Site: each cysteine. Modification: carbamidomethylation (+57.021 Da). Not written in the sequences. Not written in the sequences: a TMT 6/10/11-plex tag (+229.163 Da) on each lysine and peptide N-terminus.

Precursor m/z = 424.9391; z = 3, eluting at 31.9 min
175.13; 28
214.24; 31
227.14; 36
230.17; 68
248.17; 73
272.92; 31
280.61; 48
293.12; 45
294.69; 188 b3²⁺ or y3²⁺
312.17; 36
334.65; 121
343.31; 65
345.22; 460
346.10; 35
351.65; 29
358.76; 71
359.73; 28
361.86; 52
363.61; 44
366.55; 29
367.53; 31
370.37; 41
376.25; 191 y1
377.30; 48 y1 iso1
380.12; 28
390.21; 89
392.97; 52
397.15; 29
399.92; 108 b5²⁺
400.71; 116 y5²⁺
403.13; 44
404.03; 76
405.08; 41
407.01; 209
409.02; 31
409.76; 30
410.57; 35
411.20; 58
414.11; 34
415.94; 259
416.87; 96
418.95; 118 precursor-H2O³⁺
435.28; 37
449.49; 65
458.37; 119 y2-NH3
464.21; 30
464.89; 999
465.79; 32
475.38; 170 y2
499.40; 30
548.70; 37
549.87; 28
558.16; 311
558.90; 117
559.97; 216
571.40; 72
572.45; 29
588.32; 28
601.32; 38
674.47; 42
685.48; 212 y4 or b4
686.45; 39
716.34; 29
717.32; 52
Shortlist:
* RSDPLVK (highly likely, 90%)
Mods: only the fixed ones
Elemental formula: C51[13C]8H103N13[15N]2O15
Matched intensity: 21%
Protein's organism: Homo sapiens
Observed mass: 1271.795 Da

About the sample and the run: Sampled organism(s): Homo sapiens. Sample conditions: fraction: 2. Protein cleavage by trypsin. Fragment spectra were generated by CID and measured on Orbitrap Fusion Lumos. MS2 resolution: low (0.5 m/z tolerance).